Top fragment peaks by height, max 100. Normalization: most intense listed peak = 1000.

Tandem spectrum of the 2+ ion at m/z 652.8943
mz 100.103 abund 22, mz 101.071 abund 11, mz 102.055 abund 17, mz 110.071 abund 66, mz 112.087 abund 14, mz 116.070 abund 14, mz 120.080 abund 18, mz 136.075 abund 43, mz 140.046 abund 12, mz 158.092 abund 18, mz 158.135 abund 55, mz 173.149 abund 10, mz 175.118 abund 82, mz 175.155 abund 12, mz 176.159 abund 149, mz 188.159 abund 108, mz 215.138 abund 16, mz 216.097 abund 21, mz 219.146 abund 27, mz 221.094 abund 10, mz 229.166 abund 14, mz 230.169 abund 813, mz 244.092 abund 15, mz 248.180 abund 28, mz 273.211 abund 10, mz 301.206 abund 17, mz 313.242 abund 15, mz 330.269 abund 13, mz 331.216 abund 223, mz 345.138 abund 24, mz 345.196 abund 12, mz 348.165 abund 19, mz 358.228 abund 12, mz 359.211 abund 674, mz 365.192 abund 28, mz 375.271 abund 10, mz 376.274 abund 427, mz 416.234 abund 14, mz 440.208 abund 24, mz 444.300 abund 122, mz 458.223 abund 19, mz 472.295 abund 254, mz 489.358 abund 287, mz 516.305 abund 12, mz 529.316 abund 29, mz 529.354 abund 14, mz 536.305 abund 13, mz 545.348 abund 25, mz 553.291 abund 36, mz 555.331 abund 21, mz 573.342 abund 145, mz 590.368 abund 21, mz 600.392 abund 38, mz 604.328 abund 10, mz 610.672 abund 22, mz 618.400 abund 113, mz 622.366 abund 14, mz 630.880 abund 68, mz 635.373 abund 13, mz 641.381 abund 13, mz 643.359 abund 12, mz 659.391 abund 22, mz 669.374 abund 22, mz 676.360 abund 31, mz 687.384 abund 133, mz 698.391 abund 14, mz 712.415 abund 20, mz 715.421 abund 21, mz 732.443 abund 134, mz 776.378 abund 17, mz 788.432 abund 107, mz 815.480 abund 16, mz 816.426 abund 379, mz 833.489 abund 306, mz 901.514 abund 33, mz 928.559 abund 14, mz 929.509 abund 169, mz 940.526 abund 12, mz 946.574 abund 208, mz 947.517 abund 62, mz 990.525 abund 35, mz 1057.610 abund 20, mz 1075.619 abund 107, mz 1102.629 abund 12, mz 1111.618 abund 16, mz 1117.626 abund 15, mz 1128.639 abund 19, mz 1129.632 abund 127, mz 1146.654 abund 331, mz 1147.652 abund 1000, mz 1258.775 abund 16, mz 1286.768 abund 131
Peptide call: [TMT6plex]-EITNELK[TMT6plex]
Confidence: secure, 99%
Also possible: none found
Elemental formula: C52[13C]8H103N11[15N]2O18
Calculated mass: 1303.7753 Da
Explained intensity: 61%
Backbone bonds with an ion: 6 of 6
From protein: phosphoenolpyruvate carboxykinase (GTP) (NEMVEDRAFT_v1g103590, A7S418)
Position in protein: 607-613
Organism: Nematostella vectensis
Measured neutral mass: 1303.774 Da
Residues whose order the peaks leave open: none
What each peak is: 376.274 y1; 489.358 y2; 618.400 y3; 732.443 y4; 833.489 y5; 946.574 y6; 359.211 b1; 472.295 b2; 573.342 b3; 687.384 b4; 816.426 b5; 929.509 b6; 600.392 y3-H2O; 715.421 y4-NH3; 815.480 y5-H2O; 928.559 y6-H2O; 555.331 b3-H2O; 669.374 b4-H2O; 331.216 a1; 444.300 a2; 545.348 a3; 659.391 a4; 788.432 a5; 901.514 a6; 215.138 IT internal; 216.097 TN internal; 244.092 NE internal; 345.138 TNE internal; 458.223 ITNE internal; 102.055 imm E; 230.169 intact tag

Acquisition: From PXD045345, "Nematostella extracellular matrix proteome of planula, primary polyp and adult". The sample material stems from Nematostella vectensis. Conditions of this sample: material: decellularized mesoglea (extracellular matrix). Cleaved with trypsin. The measurements were made on Q Exactive.